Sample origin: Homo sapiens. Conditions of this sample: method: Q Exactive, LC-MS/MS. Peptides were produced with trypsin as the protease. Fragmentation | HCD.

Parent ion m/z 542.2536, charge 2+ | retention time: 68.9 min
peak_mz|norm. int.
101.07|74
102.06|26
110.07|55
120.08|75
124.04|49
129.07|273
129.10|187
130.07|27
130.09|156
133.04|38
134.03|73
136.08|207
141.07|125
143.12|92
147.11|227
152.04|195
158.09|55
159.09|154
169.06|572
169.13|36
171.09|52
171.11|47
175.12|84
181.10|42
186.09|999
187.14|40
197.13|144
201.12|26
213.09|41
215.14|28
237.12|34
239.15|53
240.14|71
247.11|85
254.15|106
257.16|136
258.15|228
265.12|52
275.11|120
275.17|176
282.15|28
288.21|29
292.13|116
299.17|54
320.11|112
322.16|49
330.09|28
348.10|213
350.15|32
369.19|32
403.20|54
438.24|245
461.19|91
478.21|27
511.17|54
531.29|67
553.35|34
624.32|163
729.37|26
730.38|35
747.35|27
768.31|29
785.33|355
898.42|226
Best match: GQIC[+57.0215]WYQ[+0.9840]K
Estimated probability: 90%
Runners-up: none
Modifications: carbamidomethylation on C4 and deamidation on Q7; Formula: C49H70N12O14S; Theoretical neutral mass: 1082.4855 Da; Precursor mass error: +6.6 ppm; Explained intensity: 50%; Cleavages seen: 3 of 7; Protein match: Farnesyl pyrophosphate synthase (FDPS, P14324)
Ions assigned: y1 (147.11) | y5 (785.33) | y6 (898.42) | b2 (186.09) | b3 (299.17) | y1-H2O (129.10) | y1-NH3 (130.09) | y2-H2O (258.15) | y5-NH3 (768.31) | b2-NH3 (169.06) | b3-NH3 (282.15) | a2 (158.09) | int. WY-CO (322.16) | int. WY (350.15) | imm(Q) (101.07) | imm(C(cam)) (133.04) | imm(Y) (136.08) | imm(W) (159.09)